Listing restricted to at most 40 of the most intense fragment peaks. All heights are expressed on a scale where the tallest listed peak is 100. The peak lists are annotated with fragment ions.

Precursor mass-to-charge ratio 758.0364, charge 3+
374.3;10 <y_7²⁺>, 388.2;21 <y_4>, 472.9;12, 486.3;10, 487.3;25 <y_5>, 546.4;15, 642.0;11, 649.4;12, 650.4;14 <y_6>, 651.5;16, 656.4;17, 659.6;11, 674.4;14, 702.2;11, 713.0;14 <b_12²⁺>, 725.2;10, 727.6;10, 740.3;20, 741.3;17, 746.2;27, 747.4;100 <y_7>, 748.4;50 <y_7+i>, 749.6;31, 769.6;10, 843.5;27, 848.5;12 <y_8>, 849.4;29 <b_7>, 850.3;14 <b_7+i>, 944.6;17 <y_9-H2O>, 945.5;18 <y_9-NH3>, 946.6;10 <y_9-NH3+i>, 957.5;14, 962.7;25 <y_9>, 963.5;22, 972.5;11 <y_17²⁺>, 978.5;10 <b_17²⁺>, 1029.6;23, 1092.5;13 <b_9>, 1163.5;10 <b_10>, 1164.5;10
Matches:
1. AEKIDEYQN[Deamidated]AFNTPYVAAAR (55%)
2. AEKIDEYQ[Deamidated]NAFNTPYVAAAR (35%)
3. AEKIDEYQNAFN[Deamidated]TPYVAAAR (10%)
The fragments leave the site open.
Protein's organism: Cutibacterium granulosum | Measured neutral mass: 2271.087 Da

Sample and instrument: Sample source (organism): Cutibacterium granulosum DSM 20700. The enzyme used for digestion was trypsin. The peptide ions were fragmented by CID; the mass spectrometer was Orbitrap Fusion Lumos. MS2 resolution: low (0.5 m/z tolerance).